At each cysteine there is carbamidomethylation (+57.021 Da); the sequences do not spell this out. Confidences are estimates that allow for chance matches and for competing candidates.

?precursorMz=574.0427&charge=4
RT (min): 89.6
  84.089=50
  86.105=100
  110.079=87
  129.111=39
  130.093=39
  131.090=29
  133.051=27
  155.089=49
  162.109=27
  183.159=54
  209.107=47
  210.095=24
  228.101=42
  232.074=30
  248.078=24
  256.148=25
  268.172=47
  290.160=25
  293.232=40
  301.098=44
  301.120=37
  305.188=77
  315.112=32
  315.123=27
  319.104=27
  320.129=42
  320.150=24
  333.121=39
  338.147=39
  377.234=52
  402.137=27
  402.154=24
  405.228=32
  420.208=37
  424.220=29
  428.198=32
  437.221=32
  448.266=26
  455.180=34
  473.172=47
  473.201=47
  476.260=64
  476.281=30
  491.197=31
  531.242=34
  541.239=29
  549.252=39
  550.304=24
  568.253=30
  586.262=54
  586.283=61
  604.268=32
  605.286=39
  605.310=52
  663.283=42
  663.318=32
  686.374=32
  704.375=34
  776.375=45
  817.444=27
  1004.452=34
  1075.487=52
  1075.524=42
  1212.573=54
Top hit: ASCATLPLPGIHAEVLNEDGTK
ID confidence: 0.99
Chemical formula: C98H161N27O34S
Error: -0.1 ppm
Explained intensity: 36%
Protein match: Acetyl-coenzyme A synthetase (acsA, O25686)
Precursor neutral mass: 2292.142 Da
Order not fixed by the main ion series: A1-C3, A4-T5, P7-G10, E14-V15, G20-K22
Peak identities: 301.098 b3-H2O; 305.188 y3; 315.112 int(CAT-H2O); 319.104 b3; 320.129 int(HAE-H2O); 333.121 int(CAT); 338.147 int(HAE); 405.228 int(PGIH); 420.208 y4; 473.172 b5-H2O; 476.260 int(PGIHA); 491.197 b5; 531.242 y5-H2O; 549.252 y5; 586.262 b6-H2O; 604.268 b6; 663.283 y6; 663.318 y12++; 776.375 y7; 1004.452 y9; 1075.524 y10; 1212.573 y11

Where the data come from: Conditions of this sample: organism: Helicobacter pylori. Protease used: trypsin.